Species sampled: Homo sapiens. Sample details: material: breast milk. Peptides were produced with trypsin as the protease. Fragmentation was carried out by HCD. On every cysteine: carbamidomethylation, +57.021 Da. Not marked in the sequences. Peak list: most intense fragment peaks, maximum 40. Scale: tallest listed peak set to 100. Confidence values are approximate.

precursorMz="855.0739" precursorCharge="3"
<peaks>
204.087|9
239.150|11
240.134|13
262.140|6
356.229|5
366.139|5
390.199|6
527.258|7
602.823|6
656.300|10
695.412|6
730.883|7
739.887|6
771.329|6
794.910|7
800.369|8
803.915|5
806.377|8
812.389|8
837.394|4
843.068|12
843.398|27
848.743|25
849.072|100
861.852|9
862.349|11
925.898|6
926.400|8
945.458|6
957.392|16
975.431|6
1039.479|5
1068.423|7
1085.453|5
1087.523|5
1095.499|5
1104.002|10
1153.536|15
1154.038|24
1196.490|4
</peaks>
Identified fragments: precursor-18^3+ = 849.072, y19^2+ 13C = 1154.038, y8 = 957.392, y19^2+ = 1153.536, b2-18 = 240.134, y14^2+ 13C = 862.349, y5 = 656.300, y18^2+ = 1104.002, y14^2+ = 861.852, y15^2+ 13C = 926.400, b13-18^2+ = 794.910, y9-17 = 1068.423, y4 = 527.258, b12-18^2+ = 730.883, y3 = 390.199, b10-18^2+ = 602.823, y2 = 262.140, y16^2+ = 975.431, y6 = 771.329, b12^2+ = 739.887, b16-18^2+ = 945.458, y15^2+ = 925.898, b6-18 = 695.412, b13^2+ = 803.915, y17^2+ = 1039.479, y9 = 1085.453, y18-17^2+ = 1095.499, y10-17 = 1196.490
Best candidate: Q[Deamidated]KVEKVKHEDQQQGEDEHQDK [confident]
Mods: deamidation on Q1
Molecular formula: C105H167N33O42
Intensity explained: 72%
Cleavages seen: 13 of 20
Precursor neutral mass: 2562.200 Da
Residues the ladder does not order: Q1-K2, H8-Q12, G14-E15, D20-K21